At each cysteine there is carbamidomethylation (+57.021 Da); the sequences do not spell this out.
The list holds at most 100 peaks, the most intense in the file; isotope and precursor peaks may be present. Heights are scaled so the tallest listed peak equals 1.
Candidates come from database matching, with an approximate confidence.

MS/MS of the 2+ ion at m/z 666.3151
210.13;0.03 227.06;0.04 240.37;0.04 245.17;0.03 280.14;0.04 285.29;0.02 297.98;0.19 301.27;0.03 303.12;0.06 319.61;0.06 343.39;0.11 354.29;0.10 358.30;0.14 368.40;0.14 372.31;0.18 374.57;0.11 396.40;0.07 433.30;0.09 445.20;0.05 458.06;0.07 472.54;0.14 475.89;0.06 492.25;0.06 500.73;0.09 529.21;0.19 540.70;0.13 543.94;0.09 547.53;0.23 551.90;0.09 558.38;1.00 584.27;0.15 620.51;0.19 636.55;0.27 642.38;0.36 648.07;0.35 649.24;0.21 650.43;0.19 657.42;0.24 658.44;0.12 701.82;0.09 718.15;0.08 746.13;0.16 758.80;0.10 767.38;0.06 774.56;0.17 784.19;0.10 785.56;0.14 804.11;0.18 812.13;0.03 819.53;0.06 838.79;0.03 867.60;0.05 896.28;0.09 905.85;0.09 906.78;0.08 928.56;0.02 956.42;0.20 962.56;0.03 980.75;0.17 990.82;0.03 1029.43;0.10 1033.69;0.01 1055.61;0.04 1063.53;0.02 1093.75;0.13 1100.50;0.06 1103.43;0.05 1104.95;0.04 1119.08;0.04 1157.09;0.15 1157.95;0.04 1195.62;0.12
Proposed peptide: [+26.0157]-EFDELNPSAQR
Chance of being right: 80%
Other candidates: something else, 20%
Assigned peaks:
y3: 374.57
y8++: 458.06
b4-H2O: 529.21
b4: 547.53
y5: 558.38
b5-H2O: 642.38
precursor-H2O++: 657.42
y7-H2O: 767.38
b6: 774.56
y7: 785.56
b9 or y9: 1029.43

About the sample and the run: Species: Homo sapiens. Sample details: strain: MCF-7; material: cells; extract: immunoprecipitate, in-gel trypsin digest. For digestion, trypsin was used. Fragments were measured at unit resolution, so match them within 0.5 m/z.